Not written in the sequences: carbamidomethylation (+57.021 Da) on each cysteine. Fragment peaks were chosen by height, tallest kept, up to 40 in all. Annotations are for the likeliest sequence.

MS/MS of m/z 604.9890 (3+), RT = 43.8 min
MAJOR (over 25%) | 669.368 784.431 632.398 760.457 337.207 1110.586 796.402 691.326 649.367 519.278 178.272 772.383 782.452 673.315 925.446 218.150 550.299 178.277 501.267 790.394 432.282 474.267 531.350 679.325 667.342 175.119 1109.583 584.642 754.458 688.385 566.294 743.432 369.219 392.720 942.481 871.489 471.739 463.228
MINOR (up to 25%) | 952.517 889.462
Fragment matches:
218.150  y_2 +AK
432.282  y_4 +TI
531.350  y_5 +V
632.398  y_6 +T
760.457  y_7 +Q
550.299  b_5
649.367  b_6 +V
796.402  b_7 +M(ox)
925.446  b_8 +E
463.228  b_8^2
743.432  y_7-NH3
871.489  y_8-NH3
Top candidate: VAIHEVM(ox)EQQTVTIAK (prob. 75%)

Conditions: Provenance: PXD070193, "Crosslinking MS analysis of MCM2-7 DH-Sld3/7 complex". In terms of species, the sample is from Saccharomyces cerevisiae. Sample details: run type: fraction series; material: purified MCM2-7 double hexamer-Sld3/Sld7 protein complex; treatment: BS3 crosslinking; dose: 5 mM BS3; extract: tryptic peptides, size exclusion enriched crosslinked peptides; fraction: SEC fraction 9. Digestion protease: trypsin. Source instrument: Orbitrap Fusion Lumos.